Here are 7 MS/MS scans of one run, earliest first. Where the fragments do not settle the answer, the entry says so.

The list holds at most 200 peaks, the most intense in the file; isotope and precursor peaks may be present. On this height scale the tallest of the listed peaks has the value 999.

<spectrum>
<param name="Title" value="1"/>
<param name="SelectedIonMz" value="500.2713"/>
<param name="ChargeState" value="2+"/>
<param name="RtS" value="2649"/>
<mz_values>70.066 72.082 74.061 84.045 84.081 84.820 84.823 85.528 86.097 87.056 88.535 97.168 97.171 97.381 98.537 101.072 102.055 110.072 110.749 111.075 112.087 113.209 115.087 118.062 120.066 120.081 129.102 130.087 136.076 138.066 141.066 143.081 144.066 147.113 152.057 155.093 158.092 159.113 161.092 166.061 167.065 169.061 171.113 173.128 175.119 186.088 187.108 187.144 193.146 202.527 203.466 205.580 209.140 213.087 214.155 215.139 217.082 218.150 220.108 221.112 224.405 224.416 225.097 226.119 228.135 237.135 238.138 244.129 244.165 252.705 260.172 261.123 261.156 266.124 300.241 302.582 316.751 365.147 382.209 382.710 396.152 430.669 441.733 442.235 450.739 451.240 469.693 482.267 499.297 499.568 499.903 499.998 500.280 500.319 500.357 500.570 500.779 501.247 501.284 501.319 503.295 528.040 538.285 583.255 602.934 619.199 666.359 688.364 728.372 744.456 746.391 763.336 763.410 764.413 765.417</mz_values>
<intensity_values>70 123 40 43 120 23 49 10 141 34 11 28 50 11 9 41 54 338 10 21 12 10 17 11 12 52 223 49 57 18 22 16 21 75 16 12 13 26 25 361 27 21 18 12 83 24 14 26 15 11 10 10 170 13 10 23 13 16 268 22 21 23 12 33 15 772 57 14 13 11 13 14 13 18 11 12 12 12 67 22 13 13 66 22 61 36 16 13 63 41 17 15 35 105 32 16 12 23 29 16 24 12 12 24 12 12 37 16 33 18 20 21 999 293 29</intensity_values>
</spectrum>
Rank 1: VHPYSIQR
Est. probability: 0.70
Other possibilities: nothing close
Observed mass: 998.528 Da
Interpreted peaks: 175.119 -> y1+ | 503.295 -> y4+ | 666.359 -> y5+ | 763.410 -> y6+ | 382.209 -> y6++ | 450.739 -> y7++ | 237.135 -> b2+ | 158.092 -> y1-NH3+ | 746.391 -> y6-NH3+ | 441.733 -> y7-H2O++ | 209.140 -> a2+ | 261.123 -> int PY | 70.066 -> imm(P) | 72.082 -> imm(V) | 84.045 -> imm(Q-NH3) | 86.097 -> imm(L/I) | 101.072 -> imm(Q) | 110.072 -> imm(H) | 112.087 -> imm(R-NH3) | 136.076 -> imm(Y) | 111.075 -> imm(H) isotope | 238.138 -> b2+ isotope | 382.710 -> y6++ isotope | 442.235 -> y7-H2O++ isotope | 451.240 -> y7++ isotope | 764.413 -> y6+ isotope | 765.417 -> y6+ 2nd isotope

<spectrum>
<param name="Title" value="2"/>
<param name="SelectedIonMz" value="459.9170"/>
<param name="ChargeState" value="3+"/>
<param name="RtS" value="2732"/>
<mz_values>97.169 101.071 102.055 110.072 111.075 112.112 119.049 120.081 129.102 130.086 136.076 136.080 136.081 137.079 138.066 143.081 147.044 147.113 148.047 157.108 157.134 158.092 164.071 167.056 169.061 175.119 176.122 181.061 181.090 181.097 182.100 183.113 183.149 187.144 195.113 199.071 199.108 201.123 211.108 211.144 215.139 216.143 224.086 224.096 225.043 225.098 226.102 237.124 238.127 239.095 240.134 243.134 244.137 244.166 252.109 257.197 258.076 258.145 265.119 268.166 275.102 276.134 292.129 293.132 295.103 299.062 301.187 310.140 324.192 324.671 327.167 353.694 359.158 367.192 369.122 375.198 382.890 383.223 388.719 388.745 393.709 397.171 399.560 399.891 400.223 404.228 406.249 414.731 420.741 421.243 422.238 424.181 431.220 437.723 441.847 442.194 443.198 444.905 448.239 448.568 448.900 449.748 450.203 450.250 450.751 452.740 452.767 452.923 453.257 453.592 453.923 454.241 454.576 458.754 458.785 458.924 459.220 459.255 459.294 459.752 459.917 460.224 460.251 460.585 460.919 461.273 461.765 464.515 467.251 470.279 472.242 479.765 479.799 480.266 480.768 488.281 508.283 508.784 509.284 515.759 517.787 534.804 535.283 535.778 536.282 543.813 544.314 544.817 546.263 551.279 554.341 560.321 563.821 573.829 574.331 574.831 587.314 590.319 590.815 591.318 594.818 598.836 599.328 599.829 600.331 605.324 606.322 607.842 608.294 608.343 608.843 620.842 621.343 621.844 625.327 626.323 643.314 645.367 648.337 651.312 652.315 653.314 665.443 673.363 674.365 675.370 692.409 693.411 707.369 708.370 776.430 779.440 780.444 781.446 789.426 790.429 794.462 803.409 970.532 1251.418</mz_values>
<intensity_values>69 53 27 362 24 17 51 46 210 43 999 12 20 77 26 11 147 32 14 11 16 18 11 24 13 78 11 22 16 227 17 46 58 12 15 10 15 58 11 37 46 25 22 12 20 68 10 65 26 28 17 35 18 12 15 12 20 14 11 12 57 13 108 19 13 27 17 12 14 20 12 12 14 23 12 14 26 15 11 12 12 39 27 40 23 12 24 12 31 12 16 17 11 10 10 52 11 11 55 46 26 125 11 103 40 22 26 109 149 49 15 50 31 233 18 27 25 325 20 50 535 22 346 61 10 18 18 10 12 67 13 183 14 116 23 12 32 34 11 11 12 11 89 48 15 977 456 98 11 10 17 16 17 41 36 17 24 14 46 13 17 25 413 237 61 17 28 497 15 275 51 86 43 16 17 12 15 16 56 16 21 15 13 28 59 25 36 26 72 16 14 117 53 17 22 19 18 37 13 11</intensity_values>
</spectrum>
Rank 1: YQFQTRPRPGK
Est. probability: 0.95
Other possibilities: nothing close
PTMs: none; Error: -1.6 ppm; Intensity explained: 50%; Observed mass: 1376.729 Da; Residues whose order the peaks leave open: T5-R6, P7-R8, P9-G10
Interpreted peaks: 147.113 -> y1+ | 301.187 -> y3+ | 554.341 -> y5+ | 406.249 -> y7++ | 470.279 -> y8++ | 543.813 -> y9++ | 607.842 -> y10++ | 292.129 -> b2+ | 129.102 -> y1-H2O+ | 130.086 -> y1-NH3+ | 794.462 -> y7-NH3+ | 461.765 -> y8-NH3++ | 534.804 -> y9-H2O++ | 598.836 -> y10-H2O++ | 599.328 -> y10-NH3++ | 275.102 -> b2-NH3+ | 454.241 -> prec-NH3+++ | 459.917 -> prec+++ | 276.134 -> int QF | 101.071 -> imm(Q) | 120.081 -> imm(F) | 136.076 -> imm(Y) | 137.079 -> imm(Y) isotope | 293.132 -> b2+ isotope | 454.576 -> prec-NH3+++ isotope | 460.251 -> prec+++ isotope | 460.585 -> prec+++ 2nd isotope | 460.919 -> prec+++ 3rd isotope | 544.314 -> y9++ isotope | 544.817 -> y9++ 2nd isotope | 599.829 -> y10-NH3++ isotope | 600.331 -> y10-NH3++ 2nd isotope | 608.343 -> y10++ isotope | 608.843 -> y10++ 2nd isotope

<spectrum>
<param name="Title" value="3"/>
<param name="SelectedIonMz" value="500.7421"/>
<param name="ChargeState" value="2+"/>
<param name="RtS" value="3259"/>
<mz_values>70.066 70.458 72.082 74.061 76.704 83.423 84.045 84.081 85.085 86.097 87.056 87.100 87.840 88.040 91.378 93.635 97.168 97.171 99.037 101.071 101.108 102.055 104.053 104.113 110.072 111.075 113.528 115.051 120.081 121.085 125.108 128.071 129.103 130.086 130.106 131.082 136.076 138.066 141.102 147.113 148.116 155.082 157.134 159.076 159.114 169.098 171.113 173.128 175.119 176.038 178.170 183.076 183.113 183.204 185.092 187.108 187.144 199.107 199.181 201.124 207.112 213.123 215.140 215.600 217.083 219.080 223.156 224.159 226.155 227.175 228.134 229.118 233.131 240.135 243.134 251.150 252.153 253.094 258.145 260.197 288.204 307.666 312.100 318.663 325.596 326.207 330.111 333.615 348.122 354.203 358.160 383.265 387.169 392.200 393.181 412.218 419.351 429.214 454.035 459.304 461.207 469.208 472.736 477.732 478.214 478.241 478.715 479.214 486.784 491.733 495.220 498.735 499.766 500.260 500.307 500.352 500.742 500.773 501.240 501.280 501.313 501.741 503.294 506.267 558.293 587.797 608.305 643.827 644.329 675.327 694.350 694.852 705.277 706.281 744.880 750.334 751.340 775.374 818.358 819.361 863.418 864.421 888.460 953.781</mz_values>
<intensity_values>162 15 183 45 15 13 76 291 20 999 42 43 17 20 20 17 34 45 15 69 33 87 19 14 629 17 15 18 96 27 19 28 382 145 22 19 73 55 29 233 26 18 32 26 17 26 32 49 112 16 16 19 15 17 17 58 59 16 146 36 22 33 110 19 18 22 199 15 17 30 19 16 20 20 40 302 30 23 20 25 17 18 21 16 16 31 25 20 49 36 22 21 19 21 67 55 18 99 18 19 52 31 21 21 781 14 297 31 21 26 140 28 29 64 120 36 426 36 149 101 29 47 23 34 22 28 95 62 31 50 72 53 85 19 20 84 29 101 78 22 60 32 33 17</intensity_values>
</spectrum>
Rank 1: no reliable match
Observed mass: 999.470 Da

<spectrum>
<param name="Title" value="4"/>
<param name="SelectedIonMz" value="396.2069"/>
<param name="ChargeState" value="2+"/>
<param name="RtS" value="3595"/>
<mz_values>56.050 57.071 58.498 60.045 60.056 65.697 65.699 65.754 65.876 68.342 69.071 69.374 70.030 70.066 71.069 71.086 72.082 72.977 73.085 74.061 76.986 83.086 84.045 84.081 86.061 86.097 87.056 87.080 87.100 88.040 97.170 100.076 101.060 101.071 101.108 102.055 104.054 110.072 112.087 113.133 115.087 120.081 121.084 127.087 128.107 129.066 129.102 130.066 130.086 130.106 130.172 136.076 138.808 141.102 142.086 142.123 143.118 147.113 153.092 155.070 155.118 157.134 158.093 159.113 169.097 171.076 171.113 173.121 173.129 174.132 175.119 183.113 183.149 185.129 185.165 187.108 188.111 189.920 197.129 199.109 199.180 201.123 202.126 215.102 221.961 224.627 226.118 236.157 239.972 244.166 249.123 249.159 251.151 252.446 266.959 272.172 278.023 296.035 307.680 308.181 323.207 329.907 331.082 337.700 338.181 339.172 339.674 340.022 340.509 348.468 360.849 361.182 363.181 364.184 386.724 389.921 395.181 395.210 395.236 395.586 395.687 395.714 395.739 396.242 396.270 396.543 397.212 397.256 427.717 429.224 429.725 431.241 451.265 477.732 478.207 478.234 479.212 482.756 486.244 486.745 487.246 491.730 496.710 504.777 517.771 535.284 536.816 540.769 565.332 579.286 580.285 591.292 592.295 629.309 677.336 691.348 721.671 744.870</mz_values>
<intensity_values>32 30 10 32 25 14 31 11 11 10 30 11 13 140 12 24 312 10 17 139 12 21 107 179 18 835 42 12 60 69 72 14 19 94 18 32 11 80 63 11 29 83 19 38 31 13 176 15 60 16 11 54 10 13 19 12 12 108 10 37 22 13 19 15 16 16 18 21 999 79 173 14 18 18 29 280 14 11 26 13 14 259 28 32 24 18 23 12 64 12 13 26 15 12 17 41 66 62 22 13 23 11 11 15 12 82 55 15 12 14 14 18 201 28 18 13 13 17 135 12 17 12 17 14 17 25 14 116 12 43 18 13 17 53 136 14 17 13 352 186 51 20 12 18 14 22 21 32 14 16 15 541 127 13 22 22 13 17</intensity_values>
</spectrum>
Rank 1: TVIDGMR
Est. probability: 0.55
Other possibilities: nothing close
Observed mass: 790.399 Da
Interpreted peaks: 175.119 -> y1+ | 363.181 -> y3+ | 478.207 -> y4+ | 591.292 -> y5+ | 201.123 -> b2+ | 158.093 -> y1-NH3+ | 183.113 -> b2-H2O+ | 74.061 -> a1+ | 173.129 -> a2+ | 72.082 -> imm(V) | 86.097 -> imm(L/I) | 88.040 -> imm(D) | 104.054 -> imm(M) | 112.087 -> imm(R-NH3) | 73.085 -> imm(V) isotope | 87.100 -> imm(L/I) isotope | 174.132 -> a2+ isotope | 202.126 -> b2+ isotope | 364.184 -> y3+ isotope | 479.212 -> y4+ isotope | 592.295 -> y5+ isotope

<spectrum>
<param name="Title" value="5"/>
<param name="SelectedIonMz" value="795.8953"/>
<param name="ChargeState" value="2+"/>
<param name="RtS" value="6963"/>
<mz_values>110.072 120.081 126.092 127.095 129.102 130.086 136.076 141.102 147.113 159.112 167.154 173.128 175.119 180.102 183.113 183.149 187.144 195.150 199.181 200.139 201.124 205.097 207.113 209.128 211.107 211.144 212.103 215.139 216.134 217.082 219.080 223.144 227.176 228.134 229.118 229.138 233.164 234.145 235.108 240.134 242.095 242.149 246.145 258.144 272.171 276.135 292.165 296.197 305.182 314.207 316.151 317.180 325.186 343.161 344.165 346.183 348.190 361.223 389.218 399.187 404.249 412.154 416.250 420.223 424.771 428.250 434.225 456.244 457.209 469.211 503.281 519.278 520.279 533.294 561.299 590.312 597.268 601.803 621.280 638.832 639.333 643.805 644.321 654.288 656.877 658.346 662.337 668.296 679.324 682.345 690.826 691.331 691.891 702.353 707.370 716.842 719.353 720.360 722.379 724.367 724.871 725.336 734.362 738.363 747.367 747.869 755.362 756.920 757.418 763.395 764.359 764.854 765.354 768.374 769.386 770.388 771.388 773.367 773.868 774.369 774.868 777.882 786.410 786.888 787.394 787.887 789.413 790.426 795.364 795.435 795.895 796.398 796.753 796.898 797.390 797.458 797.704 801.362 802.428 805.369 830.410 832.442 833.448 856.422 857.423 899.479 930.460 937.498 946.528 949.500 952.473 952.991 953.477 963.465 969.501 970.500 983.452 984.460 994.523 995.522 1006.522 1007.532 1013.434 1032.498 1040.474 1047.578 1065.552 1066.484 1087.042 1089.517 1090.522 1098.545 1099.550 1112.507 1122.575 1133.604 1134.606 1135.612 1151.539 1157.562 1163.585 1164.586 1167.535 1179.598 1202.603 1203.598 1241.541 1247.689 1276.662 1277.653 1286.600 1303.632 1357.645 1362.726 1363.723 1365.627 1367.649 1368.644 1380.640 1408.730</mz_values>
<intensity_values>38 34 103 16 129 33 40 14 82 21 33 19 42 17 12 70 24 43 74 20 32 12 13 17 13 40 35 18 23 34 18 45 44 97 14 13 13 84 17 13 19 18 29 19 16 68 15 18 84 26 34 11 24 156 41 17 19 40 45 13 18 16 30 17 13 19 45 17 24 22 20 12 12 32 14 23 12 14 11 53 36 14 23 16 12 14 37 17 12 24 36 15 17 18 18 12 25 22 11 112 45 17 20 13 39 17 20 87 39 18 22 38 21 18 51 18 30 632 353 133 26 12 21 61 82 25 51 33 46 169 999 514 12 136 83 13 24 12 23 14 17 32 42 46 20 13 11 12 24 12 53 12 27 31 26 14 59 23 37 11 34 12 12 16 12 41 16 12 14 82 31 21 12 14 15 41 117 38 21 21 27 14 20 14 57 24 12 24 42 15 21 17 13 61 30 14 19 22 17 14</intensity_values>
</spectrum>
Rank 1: DLVVMEEELVEASK
Est. probability: 0.55
Other possibilities: nothing close
Observed mass: 1589.776 Da
Interpreted peaks: 147.113 -> y1+ | 234.145 -> y2+ | 305.182 -> y3+ | 434.225 -> y4+ | 533.294 -> y5+ | 229.118 -> b2+ | 1357.645 -> b12+ | 129.102 -> y1-H2O+ | 130.086 -> y1-NH3+ | 216.134 -> y2-H2O+ | 211.107 -> b2-H2O+ | 201.124 -> a2+ | 787.394 -> prec-NH3++ | 795.895 -> prec++ | 796.398 -> prec++ isotope | 796.898 -> prec++ 2nd isotope

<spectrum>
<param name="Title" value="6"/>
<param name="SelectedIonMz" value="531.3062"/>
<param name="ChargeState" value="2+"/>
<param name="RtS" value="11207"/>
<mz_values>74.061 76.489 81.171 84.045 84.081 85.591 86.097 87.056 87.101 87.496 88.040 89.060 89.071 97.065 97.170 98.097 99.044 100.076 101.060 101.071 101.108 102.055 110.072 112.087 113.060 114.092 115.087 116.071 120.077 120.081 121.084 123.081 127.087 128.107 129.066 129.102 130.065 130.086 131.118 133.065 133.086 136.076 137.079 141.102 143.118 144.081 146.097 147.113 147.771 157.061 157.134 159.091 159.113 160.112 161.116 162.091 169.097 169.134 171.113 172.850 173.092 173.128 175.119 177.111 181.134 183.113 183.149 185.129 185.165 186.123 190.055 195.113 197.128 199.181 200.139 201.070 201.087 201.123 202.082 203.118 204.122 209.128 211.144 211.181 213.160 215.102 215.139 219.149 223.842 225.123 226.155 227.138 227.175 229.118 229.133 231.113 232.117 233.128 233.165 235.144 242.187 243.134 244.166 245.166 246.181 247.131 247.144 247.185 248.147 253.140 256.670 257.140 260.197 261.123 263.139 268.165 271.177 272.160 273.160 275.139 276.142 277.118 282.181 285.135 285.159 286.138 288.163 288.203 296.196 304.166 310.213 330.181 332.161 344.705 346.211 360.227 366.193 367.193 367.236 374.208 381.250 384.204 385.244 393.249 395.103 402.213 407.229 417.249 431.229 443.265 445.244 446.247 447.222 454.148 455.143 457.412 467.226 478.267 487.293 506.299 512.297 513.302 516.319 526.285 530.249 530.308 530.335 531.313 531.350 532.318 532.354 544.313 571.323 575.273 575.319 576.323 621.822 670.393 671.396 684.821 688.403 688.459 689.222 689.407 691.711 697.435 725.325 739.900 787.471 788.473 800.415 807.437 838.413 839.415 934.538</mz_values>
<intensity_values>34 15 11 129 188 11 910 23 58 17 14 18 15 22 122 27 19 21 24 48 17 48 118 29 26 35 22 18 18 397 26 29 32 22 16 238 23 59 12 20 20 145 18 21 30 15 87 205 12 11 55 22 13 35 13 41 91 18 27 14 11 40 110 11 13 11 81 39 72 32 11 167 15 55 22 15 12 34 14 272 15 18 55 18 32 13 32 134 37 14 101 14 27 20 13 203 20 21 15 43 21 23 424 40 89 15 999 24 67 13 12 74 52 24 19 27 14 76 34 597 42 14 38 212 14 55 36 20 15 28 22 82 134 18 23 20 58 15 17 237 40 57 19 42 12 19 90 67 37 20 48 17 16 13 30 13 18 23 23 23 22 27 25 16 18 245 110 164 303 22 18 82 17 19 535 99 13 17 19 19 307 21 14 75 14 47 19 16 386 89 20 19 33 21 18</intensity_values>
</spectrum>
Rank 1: no peptide assigned
Observed mass: 1060.598 Da

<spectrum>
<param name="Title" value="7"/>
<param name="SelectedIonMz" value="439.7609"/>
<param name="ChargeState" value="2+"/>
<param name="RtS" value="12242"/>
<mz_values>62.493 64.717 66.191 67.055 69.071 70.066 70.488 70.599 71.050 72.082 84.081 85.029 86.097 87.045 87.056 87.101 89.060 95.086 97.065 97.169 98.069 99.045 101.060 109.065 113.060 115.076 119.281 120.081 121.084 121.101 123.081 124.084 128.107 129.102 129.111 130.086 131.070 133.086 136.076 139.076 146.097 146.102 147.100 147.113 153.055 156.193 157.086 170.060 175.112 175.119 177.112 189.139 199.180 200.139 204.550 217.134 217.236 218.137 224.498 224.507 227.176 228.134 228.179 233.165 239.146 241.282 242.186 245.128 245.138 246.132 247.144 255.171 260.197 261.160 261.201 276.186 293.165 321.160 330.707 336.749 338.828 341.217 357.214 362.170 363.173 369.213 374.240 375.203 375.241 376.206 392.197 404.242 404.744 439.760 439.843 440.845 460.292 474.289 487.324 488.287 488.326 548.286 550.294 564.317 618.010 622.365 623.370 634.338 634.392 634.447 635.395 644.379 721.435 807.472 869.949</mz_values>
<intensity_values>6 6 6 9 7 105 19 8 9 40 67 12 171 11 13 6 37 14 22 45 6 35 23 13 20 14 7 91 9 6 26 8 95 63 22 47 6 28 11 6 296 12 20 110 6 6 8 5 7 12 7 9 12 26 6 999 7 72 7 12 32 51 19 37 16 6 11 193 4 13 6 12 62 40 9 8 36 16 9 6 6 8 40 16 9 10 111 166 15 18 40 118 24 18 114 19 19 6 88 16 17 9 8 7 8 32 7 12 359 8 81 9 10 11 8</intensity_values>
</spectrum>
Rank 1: IFMINLK
Est. probability: 0.85
Other possibilities: nothing close
PTMs: none; Error: -2.6 ppm; Intensity explained: 22%; From protein: Glycosyltransferase 25 family member (CG31915, Q8IPK4); Location: 335-341; Observed mass: 877.507 Da; Residues whose order the peaks leave open: I1-F2
Interpreted peaks: 147.113 -> y1+ | 260.197 -> y2+ | 374.240 -> y3+ | 487.324 -> y4+ | 261.160 -> b2+ | 392.197 -> b3+ | 129.102 -> y1-H2O+ | 130.086 -> y1-NH3+ | 242.186 -> y2-H2O+ | 357.214 -> y3-NH3+ | 233.165 -> a2+ | 439.760 -> prec++ | 341.217 -> int INL | 84.081 -> imm(K-NH3) | 86.097 -> imm(L/I) | 87.056 -> imm(N) | 120.081 -> imm(F) | 87.101 -> imm(L/I) isotope | 121.084 -> imm(F) isotope | 261.201 -> y2+ isotope | 375.241 -> y3+ isotope | 488.326 -> y4+ isotope

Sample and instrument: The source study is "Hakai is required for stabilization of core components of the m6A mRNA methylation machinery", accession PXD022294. Sample: Drosophila melanogaster. Sample conditions: strain: S2R+; material: cells; genotype: control knockdown (lacZ dsRNA). Protein digestion was performed with trypsin. Instrument: Q Exactive Plus, HCD.